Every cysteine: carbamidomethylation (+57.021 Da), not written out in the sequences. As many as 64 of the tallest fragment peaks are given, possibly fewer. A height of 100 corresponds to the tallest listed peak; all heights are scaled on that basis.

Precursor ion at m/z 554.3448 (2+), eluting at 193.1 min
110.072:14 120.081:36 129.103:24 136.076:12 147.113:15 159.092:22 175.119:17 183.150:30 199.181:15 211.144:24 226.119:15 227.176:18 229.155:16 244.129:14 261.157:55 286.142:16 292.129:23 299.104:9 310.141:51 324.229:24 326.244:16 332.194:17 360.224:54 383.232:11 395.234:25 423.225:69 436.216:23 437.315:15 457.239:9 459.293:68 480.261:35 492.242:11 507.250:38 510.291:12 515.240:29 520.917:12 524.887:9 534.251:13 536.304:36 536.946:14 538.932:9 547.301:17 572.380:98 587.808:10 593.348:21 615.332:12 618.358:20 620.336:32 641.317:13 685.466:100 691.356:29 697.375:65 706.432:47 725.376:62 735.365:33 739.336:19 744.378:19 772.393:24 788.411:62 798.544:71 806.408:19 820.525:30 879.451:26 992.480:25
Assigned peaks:
147.113: y1
261.157: y2
360.224: y3
459.293: y4
572.380: y5
685.466: y6
798.544: y7
310.141: b3
423.225: b4
536.304: b5
129.103: y1-18
244.129: y2-17
292.129: b3-18
324.229: internal PLL
326.244: internal LLV
437.315: internal PLLL
Peptide call: [Gln->pyro-Glu]-QTPLLLVVNK - 99%
Elemental formula: C52H90N12O14
Calculated mass: 1106.6699 Da
Error: +4.6 ppm
Share of listed intensity explained: 40%
Backbone bonds with an ion: 7 of 9
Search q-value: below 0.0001
Protein: Signal recognition particle receptor subunit beta (BN1205_081830, B9QEY3)

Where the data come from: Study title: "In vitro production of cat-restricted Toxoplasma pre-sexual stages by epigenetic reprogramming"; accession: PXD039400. Species in the dataset: Homo sapiens and Toxoplasma gondii RH. Sample conditions: strain: RH AP2XII-1 mAID / AP2XI-2 mAID; material: infected human foreskin fibroblast cells; genotype: AP2XII-1 and AP2XI-2 conditional double knockdown (auxin-inducible degron); treatment: indole-3-acetic acid (AP2 depletion); time: 48 h; medium: DMEM with 10% fetal bovine serum. Proteins were digested with trypsin. Acquisition was done on Q Exactive HF.